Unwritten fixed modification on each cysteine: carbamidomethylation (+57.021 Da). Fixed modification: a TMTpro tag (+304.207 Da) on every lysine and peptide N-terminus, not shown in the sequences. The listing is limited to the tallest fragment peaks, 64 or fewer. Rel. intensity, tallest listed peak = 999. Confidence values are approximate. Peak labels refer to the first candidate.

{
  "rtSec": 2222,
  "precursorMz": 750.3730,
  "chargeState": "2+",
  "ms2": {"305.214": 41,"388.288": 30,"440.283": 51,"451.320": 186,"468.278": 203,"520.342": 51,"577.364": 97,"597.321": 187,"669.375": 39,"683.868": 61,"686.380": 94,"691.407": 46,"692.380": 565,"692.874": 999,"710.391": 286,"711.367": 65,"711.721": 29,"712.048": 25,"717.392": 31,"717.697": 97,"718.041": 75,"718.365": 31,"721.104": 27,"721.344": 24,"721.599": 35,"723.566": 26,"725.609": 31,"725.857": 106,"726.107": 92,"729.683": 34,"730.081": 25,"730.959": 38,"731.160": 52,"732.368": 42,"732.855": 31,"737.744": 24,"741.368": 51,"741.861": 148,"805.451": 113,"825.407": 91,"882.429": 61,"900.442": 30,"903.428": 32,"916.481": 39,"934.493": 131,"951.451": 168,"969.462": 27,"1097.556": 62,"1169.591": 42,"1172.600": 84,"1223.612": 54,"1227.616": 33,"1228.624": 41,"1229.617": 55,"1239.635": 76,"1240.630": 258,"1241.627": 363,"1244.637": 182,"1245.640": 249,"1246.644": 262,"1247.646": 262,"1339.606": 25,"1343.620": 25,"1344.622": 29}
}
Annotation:
  451.320 y1
  903.428 y5
  468.278 b1
  597.321 b2
  711.367 b3
  825.407 b4
  882.429 b5
  520.342 y2-H3PO4
  577.364 y3-H3PO4
  691.407 y4-H3PO4
  805.451 y5-H3PO4
  934.493 y6-H3PO4
  951.451 b6-H3PO4
  440.283 a1
  741.368 p-H2O^2+
  741.861 p-NH3^2+
  305.214 cleaved tag
Candidate: YENNGS(+79.97)K [99%]
PTMs: phosphorylation on S6 | Molecular formula: C49[13C]14H101N12[15N]4O23P | Calculated monoisotopic mass: 1498.7314 Da | Error: +0.0 ppm | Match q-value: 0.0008 | Source protein: Uncharacterized protein (PF3D7_1359700, C0H5J3) | Neutral mass: 1498.731 Da

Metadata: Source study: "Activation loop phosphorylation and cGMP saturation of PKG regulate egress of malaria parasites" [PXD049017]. The sample was sourced from Plasmodium falciparum 3D7. Saponin-lysed schizonts, urea extraction, LysC/trypsin digestion, TMTpro 18-plex labelling, SMOAC (TiO2 and Fe-NTA) phosphopeptide enrichment, high-pH reversed-phase fractionation; nanoLC on 50 cm EASY-Spray column, Orbitrap DDA with HCD MS2 and SPS MS3. Recorded for this sample: strain: 3D7; material: schizonts; treatment: compound 2 for 2 h then washout for 15 min; extract: phosphopeptides (SMOAC TiO2 and Fe-NTA), high pH reversed-phase fraction; tmt mix: PKG-GFP control, pkg T695A and pkg T695E lines (rapamycin treated), 3 biological x 2 technical replicates; fraction: 4. The protein sample was treated with trypsin for digestion. Acquisition: CID on Orbitrap Eclipse.